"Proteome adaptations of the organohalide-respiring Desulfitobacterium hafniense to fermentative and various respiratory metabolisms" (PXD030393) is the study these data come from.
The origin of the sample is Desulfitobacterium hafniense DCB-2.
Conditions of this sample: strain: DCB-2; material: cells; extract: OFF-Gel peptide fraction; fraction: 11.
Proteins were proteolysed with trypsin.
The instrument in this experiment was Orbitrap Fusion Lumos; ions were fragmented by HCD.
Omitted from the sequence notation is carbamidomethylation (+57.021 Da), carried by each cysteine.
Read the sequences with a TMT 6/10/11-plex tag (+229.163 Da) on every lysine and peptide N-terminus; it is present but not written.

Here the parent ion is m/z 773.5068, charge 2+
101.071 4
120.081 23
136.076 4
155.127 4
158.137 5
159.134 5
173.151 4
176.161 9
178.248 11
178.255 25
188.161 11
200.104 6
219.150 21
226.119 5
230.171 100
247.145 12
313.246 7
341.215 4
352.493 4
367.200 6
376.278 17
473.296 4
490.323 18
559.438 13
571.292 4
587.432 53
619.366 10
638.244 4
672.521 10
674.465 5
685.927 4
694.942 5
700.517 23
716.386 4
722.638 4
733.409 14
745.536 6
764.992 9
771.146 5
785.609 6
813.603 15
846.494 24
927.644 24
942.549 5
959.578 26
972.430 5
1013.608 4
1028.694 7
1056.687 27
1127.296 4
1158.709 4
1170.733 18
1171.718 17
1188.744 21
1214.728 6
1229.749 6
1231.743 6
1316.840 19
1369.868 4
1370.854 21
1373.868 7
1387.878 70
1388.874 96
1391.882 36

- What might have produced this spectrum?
  KLLNENK, high, 99%

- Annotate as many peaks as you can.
  230.17 → intact tag
376.28 → y1
473.30 → y2-17
490.32 → y2
559.44 → a1
587.43 → b1
619.37 → y3
672.52 → a2
700.52 → b2
716.39 → y4-17
733.41 → y4
764.99 → precursor-17^2
785.61 → a3
813.60 → b3
846.49 → y5
927.64 → b4
942.55 → y6-17
959.58 → y6
1028.69 → a5
1056.69 → b5
1170.73 → b6

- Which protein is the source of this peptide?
  4Fe-4S ferredoxin iron-sulfur binding domain protein (Dhaf_1983, B8FRA8), residues 148 to 154.